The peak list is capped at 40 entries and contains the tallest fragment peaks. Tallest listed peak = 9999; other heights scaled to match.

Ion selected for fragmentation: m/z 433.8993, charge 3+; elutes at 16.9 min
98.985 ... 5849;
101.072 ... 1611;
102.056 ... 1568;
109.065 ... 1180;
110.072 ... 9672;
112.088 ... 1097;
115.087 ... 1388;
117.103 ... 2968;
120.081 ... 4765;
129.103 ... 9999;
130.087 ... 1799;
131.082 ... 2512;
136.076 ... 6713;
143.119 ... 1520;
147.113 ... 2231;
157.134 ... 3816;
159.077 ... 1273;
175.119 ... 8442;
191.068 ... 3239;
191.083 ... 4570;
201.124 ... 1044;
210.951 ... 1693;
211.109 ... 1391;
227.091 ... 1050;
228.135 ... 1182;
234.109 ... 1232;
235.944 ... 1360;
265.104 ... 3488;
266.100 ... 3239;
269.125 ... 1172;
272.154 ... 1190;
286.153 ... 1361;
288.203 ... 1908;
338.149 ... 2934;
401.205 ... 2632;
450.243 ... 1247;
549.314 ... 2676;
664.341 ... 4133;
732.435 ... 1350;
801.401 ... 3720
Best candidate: VQSAIHDVFQR
Confidence: 99%
Molecular formula: C57H90N18O17 | Calculated monoisotopic mass: 1298.6731 Da | Error: +2.3 ppm | Bond coverage: 6 of 10 | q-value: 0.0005 | From protein: Uncharacterized protein (NITMOv2_2737, A0A0K2GEV9)
Fragment ions: 101.072 -> Q immonium | 110.072 -> H immonium | 112.088 -> R-NH3 immonium | 120.081 -> F immonium | 175.119 -> y1 | 211.109 -> b2-NH3 | 228.135 -> b2 | 286.153 -> y2-NH3 | 401.205 -> y6++ | 450.243 -> y3 | 549.314 -> y4 | 664.341 -> y5 | 801.401 -> y6

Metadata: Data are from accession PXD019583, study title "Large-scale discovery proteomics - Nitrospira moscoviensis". Sample species: Nitrospira moscoviensis. Sample conditions: strain: M-1; genome: NZ_CP011801.1; material: cells; medium: NOB mineral salts medium with nitrite; setting: membrane bioreactor, steady state; extract: membrane protein fraction (DDM solubilised). The proteins had been digested by trypsin. MS used: Q Exactive.